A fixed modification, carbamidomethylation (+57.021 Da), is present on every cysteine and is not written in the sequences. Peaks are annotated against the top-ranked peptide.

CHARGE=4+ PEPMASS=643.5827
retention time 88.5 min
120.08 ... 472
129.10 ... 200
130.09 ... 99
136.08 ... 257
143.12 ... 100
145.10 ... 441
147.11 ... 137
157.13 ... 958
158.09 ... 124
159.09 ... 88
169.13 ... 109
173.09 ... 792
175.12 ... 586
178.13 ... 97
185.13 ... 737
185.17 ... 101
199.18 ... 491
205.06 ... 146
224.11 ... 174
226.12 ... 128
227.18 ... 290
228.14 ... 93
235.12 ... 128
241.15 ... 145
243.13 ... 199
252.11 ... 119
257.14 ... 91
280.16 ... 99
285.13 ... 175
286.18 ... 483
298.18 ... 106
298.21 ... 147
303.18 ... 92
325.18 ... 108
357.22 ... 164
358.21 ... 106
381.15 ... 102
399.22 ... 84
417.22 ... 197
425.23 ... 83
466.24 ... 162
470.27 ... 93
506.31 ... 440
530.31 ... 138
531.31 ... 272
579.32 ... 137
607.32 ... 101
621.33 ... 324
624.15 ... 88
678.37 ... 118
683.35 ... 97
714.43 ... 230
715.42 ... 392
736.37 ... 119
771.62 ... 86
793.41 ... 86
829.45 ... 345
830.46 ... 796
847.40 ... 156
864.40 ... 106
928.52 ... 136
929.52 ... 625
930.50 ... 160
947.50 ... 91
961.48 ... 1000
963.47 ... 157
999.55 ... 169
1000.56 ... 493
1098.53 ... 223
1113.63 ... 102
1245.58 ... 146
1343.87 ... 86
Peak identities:
175.12 y1
506.31 y4
621.33 y5
736.37 y6
961.48 y8
1098.53 y9
1245.58 y10
185.13 b2
298.21 b3
158.09 y1-NH3
847.40 y7-NH3
157.13 a2
280.16 int. PVT-H2O
298.18 int. PVT
381.15 int. ENH
683.35 int. PVTTHF
120.08 imm. F
Putative peptide: IAIIENHPVTTHFHPQDDFALR (prob. 90%)
Precursor error: -0.5 ppm
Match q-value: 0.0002
Taxon: Proteus mirabilis
Observed mass: 2570.302 Da
Residues the ladder does not order: I1-A2, I4-H12, P15-Q16, F19-L21

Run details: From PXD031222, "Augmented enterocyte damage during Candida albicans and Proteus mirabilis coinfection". Species in the dataset: Candida albicans and Proteus mirabilis HI4320. enzyme=trypsin. Which instrument? Q Exactive HF.